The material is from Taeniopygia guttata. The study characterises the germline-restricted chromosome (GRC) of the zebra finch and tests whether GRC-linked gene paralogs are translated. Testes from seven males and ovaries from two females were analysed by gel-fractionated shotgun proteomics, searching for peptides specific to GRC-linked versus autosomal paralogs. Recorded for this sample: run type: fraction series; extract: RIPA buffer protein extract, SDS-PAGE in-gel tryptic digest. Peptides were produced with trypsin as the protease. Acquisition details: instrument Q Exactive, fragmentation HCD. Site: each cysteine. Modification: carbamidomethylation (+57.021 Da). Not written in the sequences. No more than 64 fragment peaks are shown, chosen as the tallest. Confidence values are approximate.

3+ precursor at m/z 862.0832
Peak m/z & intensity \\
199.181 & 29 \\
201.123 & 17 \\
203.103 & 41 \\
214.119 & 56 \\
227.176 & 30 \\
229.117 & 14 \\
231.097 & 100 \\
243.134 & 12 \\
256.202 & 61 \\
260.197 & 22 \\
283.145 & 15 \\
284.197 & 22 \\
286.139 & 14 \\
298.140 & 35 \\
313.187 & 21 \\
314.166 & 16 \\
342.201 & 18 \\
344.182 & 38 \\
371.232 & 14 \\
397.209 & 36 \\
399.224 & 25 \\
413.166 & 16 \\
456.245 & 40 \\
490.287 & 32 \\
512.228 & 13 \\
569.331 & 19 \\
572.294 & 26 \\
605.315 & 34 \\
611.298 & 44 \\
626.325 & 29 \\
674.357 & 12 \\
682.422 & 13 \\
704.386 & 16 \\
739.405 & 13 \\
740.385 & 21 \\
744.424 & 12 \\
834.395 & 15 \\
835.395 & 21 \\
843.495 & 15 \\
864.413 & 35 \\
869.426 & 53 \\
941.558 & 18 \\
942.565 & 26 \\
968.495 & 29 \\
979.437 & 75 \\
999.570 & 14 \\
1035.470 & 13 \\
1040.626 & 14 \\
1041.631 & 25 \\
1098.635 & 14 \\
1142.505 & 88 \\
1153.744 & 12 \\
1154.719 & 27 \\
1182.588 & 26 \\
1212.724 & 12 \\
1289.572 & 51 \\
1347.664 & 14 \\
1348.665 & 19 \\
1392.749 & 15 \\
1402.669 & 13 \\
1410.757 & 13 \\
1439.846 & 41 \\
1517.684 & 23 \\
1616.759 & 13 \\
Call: TEILDPAEVVDLFYDCVDTELK
Confidence: almost certain, 99%
Modified residues: only the fixed ones | Intensity explained: 57% | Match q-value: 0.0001 | Source protein: Secernin 1 (SCRN1, A0A674GPP2) | Protein positions: 420-441 | Order not fixed by the main ion series: T1-E2, L4-D5, P6-A7, T19-E20, L21-K22
Ions assigned: 231.097: b2, 1142.505: y9, 979.437: y8, 869.426: b8, 1289.572: y10, 203.103: a2, 344.182: b3, 397.209: int(LDPA), 864.413: y7, 298.140: int(PAE), 605.315: y5, 490.287: y4, 227.176: int(IL), 199.181: int(IL-CO), 968.495: b9, 572.294: b5, 1182.588: b11, 399.224: int(AEVV), 1517.684: y12, 260.197: y2, 740.385: b7, 342.201: int(ILD), 201.123: int(LD-CO), 704.386: y6, 413.166: int(DPAE), 229.117: int(LD), 371.232: y3-H2O, 1402.669: y11, 1616.759: y13, 243.134: int(EI)